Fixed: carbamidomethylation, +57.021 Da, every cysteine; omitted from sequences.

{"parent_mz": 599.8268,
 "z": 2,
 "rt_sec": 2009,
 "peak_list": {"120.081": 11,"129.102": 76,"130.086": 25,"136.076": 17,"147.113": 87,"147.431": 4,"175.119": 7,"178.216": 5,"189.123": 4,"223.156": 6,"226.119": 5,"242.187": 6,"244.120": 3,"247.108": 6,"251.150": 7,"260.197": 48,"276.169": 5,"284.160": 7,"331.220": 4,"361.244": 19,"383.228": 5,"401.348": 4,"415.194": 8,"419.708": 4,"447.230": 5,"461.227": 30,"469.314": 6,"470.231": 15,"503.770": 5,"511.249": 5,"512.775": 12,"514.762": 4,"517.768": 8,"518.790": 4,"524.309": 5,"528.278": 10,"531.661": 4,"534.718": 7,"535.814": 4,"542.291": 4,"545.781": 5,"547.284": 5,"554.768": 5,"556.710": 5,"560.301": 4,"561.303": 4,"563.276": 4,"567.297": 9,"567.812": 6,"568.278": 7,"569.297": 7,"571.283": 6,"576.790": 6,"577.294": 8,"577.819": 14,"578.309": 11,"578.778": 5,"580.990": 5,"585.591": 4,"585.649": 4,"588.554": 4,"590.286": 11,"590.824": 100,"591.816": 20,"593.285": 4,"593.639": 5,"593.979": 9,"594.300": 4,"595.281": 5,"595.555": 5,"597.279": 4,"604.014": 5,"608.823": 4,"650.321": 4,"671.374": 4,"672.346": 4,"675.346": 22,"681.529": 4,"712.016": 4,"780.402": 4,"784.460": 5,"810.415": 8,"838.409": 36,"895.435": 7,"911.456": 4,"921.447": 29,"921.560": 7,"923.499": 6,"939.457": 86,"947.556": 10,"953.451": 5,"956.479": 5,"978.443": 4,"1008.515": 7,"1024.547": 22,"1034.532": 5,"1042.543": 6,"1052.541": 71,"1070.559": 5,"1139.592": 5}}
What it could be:
1. REEIFYTIK 99%
Modified residues: none
Calculated mass: 1197.6394 Da
Error: -0.3 ppm
Matched intensity: 66%
Backbone bonds with an ion: 7 of 8
Neutral mass: 1197.639 Da
Assigned peaks:
147.113 → y1
260.197 → y2
361.244 → y3
524.309 → y4
671.374 → y5
784.460 → y6
1042.543 → y8
415.194 → b3
528.278 → b4
675.346 → b5
838.409 → b6
419.708 → b6^2+
939.457 → b7
470.231 → b7^2+
1052.541 → b8
129.102 → y1-H2O
130.086 → y1-NH3
242.187 → y2-H2O
512.775 → y8-H2O^2+
511.249 → b4-NH3
921.447 → b7-H2O
461.227 → b7-H2O^2+
1034.532 → b8-H2O
517.768 → b8-H2O^2+
810.415 → a6
911.456 → a7
1024.547 → a8
590.824 → precursor-H2O^2+
120.081 → imm. F
136.076 → imm. Y

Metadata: Sample details: run type: standard. These are HCD spectra. Sample: chemically synthesised peptides.